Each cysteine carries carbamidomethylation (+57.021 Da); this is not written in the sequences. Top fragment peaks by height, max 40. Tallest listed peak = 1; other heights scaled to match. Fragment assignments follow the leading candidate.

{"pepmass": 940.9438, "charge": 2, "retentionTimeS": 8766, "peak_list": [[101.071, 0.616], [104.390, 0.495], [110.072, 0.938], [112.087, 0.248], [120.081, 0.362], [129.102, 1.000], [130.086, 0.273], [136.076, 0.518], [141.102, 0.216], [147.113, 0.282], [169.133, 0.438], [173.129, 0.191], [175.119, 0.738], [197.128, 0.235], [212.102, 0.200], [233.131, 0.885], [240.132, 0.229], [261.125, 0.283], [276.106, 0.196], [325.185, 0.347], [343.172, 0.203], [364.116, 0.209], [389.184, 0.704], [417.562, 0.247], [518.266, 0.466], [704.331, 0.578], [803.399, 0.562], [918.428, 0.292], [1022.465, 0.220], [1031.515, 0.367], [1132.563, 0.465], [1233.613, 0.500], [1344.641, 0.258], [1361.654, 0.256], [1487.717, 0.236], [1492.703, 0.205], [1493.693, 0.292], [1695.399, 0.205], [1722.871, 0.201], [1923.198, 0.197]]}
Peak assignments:
101.07 → immonium Q
112.09 → immonium R-NH3
175.12 → y1
197.13 → b2-CH4SO
233.13 → a2
261.13 → b2
325.19 → b3-CH4SO
389.18 → b3
518.27 → y5
704.33 → y7
803.40 → y8
918.43 → y9
1031.52 → y10
1132.56 → y11
1233.61 → y12
1344.64 → y13-NH3
1361.65 → y13
1492.70 → y14
Sequence: M[Oxidation]IQMQTTLDVADNTGAR
Posterior probability: 99%
Modified residues: oxidation on M1; Chemical formula: C75H129N23O29S2; Error: -2.0 ppm; Intensity explained: 52%; Backbone bonds with an ion: 11 of 16; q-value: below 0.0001; Protein: Large ribosomal subunit protein uL14 (rplN, Q7WRB3); Protein positions: 1-17; Measured neutral mass: 1879.873 Da; Residues whose order the peaks leave open: M1-I2, A11-D12, N13-A16

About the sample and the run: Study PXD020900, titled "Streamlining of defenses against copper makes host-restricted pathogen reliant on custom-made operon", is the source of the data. Derived from Bordetella bronchiseptica. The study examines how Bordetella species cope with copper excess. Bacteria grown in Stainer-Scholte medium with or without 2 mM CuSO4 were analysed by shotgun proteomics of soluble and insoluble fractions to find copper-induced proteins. Recorded for this sample: material: cells; medium: Stainer-Scholte medium. Cleaved with trypsin. Acquisition was done on Q Exactive.